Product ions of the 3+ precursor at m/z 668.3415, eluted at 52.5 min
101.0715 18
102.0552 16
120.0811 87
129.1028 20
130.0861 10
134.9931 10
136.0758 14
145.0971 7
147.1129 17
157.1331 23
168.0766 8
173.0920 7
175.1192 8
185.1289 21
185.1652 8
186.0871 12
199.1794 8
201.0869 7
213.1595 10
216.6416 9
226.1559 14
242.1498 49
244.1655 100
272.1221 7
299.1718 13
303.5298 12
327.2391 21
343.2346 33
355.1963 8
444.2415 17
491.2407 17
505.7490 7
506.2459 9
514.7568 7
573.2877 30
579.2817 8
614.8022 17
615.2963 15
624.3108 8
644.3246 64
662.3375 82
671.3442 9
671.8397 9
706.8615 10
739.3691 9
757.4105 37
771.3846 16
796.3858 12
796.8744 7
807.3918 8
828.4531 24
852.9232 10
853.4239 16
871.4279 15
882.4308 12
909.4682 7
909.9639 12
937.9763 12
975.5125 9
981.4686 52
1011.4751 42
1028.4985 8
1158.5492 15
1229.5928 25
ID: EGLLSRNEEFALAEAEPK
Est. probability: 0.90
PTMs: none; Molecular formula: C87H139N23O31; Precursor error: +1.0 ppm; Intensity explained: 67%; Bonds covered: 8 of 17; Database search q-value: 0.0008; Measured neutral mass: 2002.003 Da
Interpreted peaks: 102.06 is a1 | 120.08 is imm. F | 129.10 is y1-H2O | 130.09 is y1-NH3 | 147.11 is y1 | 157.13 is int. AL-CO | 173.09 is int. AE-CO | 185.13 is int. AL | 201.09 is int. AE | 226.16 is y2-H2O | 244.17 is y2 | 272.12 is int. AEA | 355.20 is y3-H2O | 444.24 is y4 | 505.75 is b9-H2O²⁺ | 506.25 is b9-NH3²⁺ | 514.76 is b9²⁺ | 573.29 is y5 | 579.28 is b10-H2O²⁺ | 614.80 is b11-H2O²⁺ | 615.30 is b11-NH3²⁺ | 644.32 is y6 | 662.34 is prec-H2O³⁺ | 671.34 is b12-H2O²⁺ | 671.84 is b12-NH3²⁺ | 706.86 is b13-H2O²⁺ | 757.41 is y7 | 771.38 is b14-H2O²⁺ | 807.39 is b15-NH3²⁺ | 828.45 is y8 | 871.43 is b16-H2O²⁺ | 882.43 is b8-NH3 | 975.51 is y9 | 1011.48 is b9-NH3 | 1028.50 is b9 | 1158.55 is b10-NH3 | 1229.59 is b11-NH3

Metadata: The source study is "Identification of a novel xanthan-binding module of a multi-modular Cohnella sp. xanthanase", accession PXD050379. The biological source of the sample is Cohnella sp. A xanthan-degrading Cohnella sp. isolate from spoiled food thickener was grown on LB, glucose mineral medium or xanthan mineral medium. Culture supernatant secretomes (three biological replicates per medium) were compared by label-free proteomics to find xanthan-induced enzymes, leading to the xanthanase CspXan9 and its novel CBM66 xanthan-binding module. Sample details: strain: 56 VKM B-36720; genome: JAZDQE000000000; material: culture supernatant (secretome); extract: in-gel tryptic digest. Proteins were proteolysed with trypsin. Acquisition details: instrument Q Exactive HF, fragmentation HCD.